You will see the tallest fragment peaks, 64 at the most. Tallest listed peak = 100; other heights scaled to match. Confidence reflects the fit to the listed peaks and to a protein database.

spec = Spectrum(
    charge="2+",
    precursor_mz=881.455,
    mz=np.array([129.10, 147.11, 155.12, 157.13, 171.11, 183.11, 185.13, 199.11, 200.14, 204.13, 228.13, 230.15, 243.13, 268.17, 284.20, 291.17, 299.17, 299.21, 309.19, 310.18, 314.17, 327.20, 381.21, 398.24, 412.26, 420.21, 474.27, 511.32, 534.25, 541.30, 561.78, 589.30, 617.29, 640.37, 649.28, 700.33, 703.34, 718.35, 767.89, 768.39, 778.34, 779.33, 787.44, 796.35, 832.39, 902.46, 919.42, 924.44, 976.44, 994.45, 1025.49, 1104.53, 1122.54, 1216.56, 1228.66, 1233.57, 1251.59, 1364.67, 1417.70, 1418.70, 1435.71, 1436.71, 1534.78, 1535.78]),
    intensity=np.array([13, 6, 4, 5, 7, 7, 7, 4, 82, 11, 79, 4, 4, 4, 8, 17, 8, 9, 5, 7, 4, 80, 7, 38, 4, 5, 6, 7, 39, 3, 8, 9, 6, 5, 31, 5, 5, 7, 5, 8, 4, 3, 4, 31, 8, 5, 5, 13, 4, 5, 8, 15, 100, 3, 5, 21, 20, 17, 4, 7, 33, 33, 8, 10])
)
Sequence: NLVALEPTKFN[+0.9840]NESGK 98%
Matched intensity: 92%
Backbone bonds with an ion: 14 of 15
Residues whose order the peaks leave open: N1-L2
Annotation:
1122.54,y10
200.14,a2
327.20,b3
228.13,b2
534.25,y5
398.24,b4
1436.71,y13 13C
1435.71,y13
649.28,y6
796.35,y7
1233.57,y11-H2O
1251.59,y11
1364.67,y12
291.17,y3
1104.53,y10-H2O
129.10,y1-H2O
924.44,y8
204.13,y2
1535.78,y14 13C
589.30,internal PTKFN[+0.9840]
299.21,a3
284.20,internal LVA
1025.49,y9
1534.78,y14
561.78,y10^2+
768.39,y14^2+ 13C
171.11,internal VA
381.21,b4-NH3
310.18,b3-NH3
718.35,y13^2+
185.13,internal AL
511.32,b5
1418.70,y13-H2O 13C
147.11,y1
474.27,internal PTKF
617.29,y11-H2O^2+
767.89,y14^2+
703.34,internal PTKFN[+0.9840]N
309.19,b3-H2O
1228.66,b11
157.13,internal AL-CO
640.37,b6
420.21,y4
778.34,y7-H2O
199.11,internal PT
230.15,internal TK
1417.70,y13-H2O
243.13,internal LE
314.17,internal ALE
779.33,y7-NH3

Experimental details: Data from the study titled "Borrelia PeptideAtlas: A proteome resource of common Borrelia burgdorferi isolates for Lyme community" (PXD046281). The sample material stems from Borreliella burgdorferi. The sample: run type: fraction series; strain: B31-5A4; extract: total proteome, high pH reversed-phase fractionation; fraction: fraction 12.